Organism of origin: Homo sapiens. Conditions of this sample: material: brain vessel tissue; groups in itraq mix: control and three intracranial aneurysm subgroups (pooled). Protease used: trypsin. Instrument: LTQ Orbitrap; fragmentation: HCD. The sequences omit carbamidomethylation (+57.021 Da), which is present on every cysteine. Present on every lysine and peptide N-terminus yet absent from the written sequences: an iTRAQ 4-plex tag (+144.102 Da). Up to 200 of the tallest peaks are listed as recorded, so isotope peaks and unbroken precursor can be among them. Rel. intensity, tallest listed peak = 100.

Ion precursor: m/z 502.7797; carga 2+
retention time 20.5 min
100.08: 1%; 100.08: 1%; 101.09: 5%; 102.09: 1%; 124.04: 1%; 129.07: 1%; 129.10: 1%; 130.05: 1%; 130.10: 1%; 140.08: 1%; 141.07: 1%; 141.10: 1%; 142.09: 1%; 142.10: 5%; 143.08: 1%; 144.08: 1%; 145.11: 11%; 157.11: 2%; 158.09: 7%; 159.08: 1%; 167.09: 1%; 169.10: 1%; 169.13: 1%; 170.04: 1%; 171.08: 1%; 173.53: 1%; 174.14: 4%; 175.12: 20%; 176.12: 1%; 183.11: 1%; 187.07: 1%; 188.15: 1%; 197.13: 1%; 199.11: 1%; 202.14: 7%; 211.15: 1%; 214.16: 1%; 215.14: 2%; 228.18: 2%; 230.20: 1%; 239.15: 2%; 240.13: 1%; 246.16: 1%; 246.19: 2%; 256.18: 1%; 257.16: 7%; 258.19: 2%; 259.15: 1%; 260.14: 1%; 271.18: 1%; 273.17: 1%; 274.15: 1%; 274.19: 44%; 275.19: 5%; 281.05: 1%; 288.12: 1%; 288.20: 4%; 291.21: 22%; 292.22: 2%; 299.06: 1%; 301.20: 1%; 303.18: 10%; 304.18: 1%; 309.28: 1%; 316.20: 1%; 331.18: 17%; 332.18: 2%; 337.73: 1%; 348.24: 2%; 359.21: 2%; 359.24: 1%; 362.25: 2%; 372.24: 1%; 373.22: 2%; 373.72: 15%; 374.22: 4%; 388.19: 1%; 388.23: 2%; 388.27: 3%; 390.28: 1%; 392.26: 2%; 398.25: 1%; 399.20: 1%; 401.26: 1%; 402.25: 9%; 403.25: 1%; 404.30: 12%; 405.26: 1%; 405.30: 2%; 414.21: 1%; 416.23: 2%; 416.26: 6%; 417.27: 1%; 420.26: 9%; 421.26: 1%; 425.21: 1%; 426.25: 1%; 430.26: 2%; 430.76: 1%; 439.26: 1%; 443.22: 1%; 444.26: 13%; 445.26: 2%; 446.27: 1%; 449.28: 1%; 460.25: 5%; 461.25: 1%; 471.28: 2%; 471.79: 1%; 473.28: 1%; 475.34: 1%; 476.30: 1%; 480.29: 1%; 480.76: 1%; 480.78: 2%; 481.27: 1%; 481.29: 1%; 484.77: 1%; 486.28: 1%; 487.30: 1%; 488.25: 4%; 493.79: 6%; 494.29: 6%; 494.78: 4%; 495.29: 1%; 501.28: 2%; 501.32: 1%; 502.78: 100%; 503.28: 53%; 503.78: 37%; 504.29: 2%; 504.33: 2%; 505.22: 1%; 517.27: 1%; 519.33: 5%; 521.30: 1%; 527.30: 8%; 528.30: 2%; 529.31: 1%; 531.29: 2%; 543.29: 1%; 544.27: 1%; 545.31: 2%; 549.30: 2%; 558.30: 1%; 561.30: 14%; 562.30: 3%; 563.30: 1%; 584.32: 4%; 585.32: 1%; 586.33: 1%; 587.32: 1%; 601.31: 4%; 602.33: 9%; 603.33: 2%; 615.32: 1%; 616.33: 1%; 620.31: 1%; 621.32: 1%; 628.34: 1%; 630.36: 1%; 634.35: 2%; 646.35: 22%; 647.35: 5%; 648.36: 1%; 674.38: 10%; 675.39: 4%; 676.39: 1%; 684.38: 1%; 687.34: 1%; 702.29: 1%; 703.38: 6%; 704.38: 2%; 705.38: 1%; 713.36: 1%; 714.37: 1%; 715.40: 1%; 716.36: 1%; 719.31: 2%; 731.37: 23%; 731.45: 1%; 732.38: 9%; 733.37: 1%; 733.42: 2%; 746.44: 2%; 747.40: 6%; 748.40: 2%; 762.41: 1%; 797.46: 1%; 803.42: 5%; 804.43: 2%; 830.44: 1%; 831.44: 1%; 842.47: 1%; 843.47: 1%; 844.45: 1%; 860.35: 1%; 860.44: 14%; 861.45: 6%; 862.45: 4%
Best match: GEITGEVR
ID confidence: toss-up, 50%
Other contenders: GELTGEVR (toss-up, 50%)
Neutral mass: 1003.545 Da
Annotation (best match):
m/z 175.12: y1
m/z 274.19: y2
m/z 460.25: y4
m/z 561.30: y5
m/z 674.38: y6
m/z 803.42: y7
m/z 331.18: b2
m/z 444.26: b3
m/z 602.33: b5
m/z 731.37: b6
m/z 830.44: b7
m/z 157.11: y1-H2O
m/z 158.09: y1-NH3
m/z 256.18: y2-H2O
m/z 257.16: y2-NH3
m/z 443.22: y4-NH3
m/z 543.29: y5-H2O
m/z 544.27: y5-NH3
m/z 426.25: b3-H2O
m/z 527.30: b4-H2O
m/z 584.32: b5-H2O
m/z 713.36: b6-H2O
m/z 303.18: a2
m/z 416.26: a3
m/z 703.38: a6
m/z 502.78: prec 2+
m/z 141.07: internal-TG-H2O
m/z 159.08: internal-TG
m/z 187.07: internal-GE
m/z 197.13: internal-IT-H2O
m/z 215.14: internal-IT
m/z 288.12: internal-TGE
m/z 145.11: whole tag
m/z 176.12: y1 13C
m/z 275.19: y2 13C
m/z 304.18: a2 13C
m/z 332.18: b2 13C
m/z 417.27: a3 13C
m/z 445.26: b3 13C
m/z 446.27: b3 13C2
m/z 461.25: y4 13C
m/z 503.28: prec 2+ 13C
m/z 503.78: prec 2+ 13C2
m/z 504.29: prec 2+ 13C3
m/z 528.30: b4-H2O 13C
m/z 562.30: y5 13C
m/z 563.30: y5 13C2
m/z 585.32: b5-H2O 13C
m/z 586.33: b5-H2O 13C2
m/z 603.33: b5 13C
m/z 675.39: y6 13C
m/z 676.39: y6 13C2
m/z 704.38: a6 13C
m/z 705.38: a6 13C2
m/z 732.38: b6 13C
m/z 804.43: y7 13C
m/z 831.44: b7 13C